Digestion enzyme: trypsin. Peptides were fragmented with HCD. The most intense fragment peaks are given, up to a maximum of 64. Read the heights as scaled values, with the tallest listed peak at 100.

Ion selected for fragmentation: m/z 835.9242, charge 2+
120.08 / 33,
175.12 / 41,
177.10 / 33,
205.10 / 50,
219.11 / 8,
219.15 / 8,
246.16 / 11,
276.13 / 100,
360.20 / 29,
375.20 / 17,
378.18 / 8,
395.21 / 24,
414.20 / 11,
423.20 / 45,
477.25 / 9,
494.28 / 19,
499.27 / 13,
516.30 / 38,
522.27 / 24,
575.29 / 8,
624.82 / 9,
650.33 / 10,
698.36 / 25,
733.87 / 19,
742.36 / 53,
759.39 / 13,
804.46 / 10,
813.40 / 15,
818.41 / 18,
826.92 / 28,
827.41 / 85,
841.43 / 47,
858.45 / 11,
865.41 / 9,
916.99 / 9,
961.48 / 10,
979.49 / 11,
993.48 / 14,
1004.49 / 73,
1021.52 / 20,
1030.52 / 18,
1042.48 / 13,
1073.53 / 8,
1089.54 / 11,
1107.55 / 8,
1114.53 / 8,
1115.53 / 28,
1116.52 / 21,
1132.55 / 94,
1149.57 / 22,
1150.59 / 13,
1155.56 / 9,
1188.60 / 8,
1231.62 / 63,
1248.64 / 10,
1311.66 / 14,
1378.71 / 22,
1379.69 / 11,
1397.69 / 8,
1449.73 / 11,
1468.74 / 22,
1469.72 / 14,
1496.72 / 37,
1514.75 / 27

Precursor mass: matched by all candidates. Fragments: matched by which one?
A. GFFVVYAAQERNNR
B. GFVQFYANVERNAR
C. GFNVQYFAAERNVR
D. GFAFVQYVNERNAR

Candidate D: GFAFVQYVNERNAR. b and y ions with a match: 4 for A, 12 for B, 4 for C and 22 for D.

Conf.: 99%
Ions assigned:
  276.13 b3
  1132.55 y9-NH3
  827.41 precursor-NH3(2+)
  1004.49 y8-NH3
  1231.62 y10-NH3
  742.36 y6-NH3
  205.10 b2
  841.43 y7-NH3
  423.20 b4
  175.12 y1
  516.30 y4
  1496.72 b13
  120.08 F immonium
  177.10 a2
  360.20 y3
  826.92 precursor-H2O(2+)
  698.36 y11(2+)
  395.21 a4
  522.27 b5
  1149.57 y9
  1468.74 a13
  1021.52 y8
  733.87 y12(2+)
  494.28 a5
  375.20 int FVQ
  813.40 b7
  1311.66 b11
  759.39 y6
  499.27 y4-NH3
  246.16 y2
  1449.73 y12-NH3
  858.45 y7
  650.33 b6
  1248.64 y10
  624.82 y10(2+)
  1155.56 b10
  219.11 int FA
  575.29 y9(2+)